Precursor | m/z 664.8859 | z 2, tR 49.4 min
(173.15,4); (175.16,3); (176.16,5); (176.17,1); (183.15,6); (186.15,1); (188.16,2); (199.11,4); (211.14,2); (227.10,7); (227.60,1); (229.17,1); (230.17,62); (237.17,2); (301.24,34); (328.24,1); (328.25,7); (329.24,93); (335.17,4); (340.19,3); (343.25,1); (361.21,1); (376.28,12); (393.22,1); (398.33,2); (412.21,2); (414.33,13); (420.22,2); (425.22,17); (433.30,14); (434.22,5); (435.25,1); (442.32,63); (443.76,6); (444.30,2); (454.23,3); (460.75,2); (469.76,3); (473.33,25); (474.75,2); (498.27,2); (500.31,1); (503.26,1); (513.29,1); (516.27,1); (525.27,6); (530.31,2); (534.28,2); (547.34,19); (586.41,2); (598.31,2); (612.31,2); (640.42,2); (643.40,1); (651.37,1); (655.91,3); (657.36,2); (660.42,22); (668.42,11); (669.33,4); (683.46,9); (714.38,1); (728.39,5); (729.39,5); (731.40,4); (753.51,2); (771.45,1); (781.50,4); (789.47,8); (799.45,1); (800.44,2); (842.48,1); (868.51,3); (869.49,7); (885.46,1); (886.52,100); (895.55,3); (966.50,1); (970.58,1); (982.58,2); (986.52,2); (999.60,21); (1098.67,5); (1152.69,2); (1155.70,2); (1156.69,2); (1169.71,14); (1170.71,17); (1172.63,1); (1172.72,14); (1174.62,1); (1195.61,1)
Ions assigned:
376.28 → y1 +K[+229.1629]
651.37 → y4 +SGM
885.46 → y6 +SF
986.52 → y7 +T
343.25 → b1 +[+229.1629]-L
444.30 → b2 +T
230.17 → intact tag
Shortlist:
#1 [+229.1629]-LTSFSGMK[+229.1629]: 0.90
Formula: C54[13C]8H103N11[15N]2O16S
Monoisotopic mass: 1327.7576 Da
Mass error: -0.2 ppm
Intensity explained: 11%
Bonds covered: 4 of 7
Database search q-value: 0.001
From protein: Selenide, water dikinase 2 (Sephs2, P97364)
Protein's organism: Mus musculus
Measured neutral mass: 1327.757 Da
Order not shown by the fragments: S3-F4, S5-M7
Probable second peptide in the scan: [+229.1629]-VIPELNGK[+229.1629] (2+), giving y2 433.30, b2 442.32, y3 547.34, y4 660.42, b4 668.42, b5 781.50, y5 789.47, y6 886.52, b6 895.55, y7 999.60

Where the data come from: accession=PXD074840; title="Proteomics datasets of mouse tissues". Species: Mus musculus. Sample conditions: strain: C57BL/6N; sex: male and female mixed in TMT set. Proteins were cut into peptides with trypsin. MS/MS on Orbitrap Exploris 240, fragmentation by HCD.